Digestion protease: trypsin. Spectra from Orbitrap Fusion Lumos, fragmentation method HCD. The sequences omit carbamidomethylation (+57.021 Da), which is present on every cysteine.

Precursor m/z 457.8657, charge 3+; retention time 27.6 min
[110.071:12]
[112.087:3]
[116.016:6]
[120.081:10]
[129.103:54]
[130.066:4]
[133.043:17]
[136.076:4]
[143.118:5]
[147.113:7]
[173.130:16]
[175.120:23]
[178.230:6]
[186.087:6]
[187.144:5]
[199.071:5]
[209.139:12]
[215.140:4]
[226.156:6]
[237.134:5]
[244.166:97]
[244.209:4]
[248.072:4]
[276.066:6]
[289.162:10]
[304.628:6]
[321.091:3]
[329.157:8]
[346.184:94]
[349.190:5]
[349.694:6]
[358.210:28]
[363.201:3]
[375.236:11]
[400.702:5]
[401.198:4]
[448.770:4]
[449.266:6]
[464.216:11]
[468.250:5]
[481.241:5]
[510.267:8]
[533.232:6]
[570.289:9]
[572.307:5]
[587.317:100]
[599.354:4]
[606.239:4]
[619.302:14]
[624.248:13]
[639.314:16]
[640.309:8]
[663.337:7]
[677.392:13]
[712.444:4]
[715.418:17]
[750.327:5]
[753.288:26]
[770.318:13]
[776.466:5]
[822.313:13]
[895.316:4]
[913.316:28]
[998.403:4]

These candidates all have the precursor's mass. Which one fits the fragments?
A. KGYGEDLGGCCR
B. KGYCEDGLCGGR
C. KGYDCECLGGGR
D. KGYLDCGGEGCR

C, peptide KGYDCECLGGGR. Counting the matched b and y ions gives 2 for A, 5 for B, 9 for C and 2 for D.

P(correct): 99%
Fragment ions:
m/z 346.184: y4
m/z 913.316: b7
m/z 753.288: b6
m/z 175.120: y1
m/z 133.043: C(cam) immonium
m/z 619.302: y6
m/z 624.248: b5
m/z 464.216: b4
m/z 289.162: y3
m/z 329.157: y4-NH3
m/z 349.190: b3
m/z 895.316: b7-H2O
m/z 606.239: b5-H2O
m/z 136.076: Y immonium
m/z 112.087: R-NH3 immonium